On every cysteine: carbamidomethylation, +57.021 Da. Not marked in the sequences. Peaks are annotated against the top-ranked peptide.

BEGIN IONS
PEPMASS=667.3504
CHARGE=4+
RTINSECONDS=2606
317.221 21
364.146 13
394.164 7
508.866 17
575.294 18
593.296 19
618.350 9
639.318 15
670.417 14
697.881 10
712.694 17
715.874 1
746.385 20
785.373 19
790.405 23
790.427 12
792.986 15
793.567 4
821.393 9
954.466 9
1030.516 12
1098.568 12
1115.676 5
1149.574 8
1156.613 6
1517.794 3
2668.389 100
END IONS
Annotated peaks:
317.221 → y3
575.294 → y11^2+
618.350 → y6
712.694 → b19^3+
790.405 → y8
1149.574 → y11
1517.794 → b13
First choice: YKAEEDALRAELKPVYGDSVDVAK
Confidence: possible, 60%

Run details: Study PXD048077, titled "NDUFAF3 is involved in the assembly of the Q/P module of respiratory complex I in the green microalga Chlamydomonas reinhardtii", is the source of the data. Derived from Chlamydomonas reinhardtii. The sample: material: purified mitochondria; extract: immunoprecipitation eluate. The digestion used trypsin. The experiment used Q Exactive as its mass spectrometer.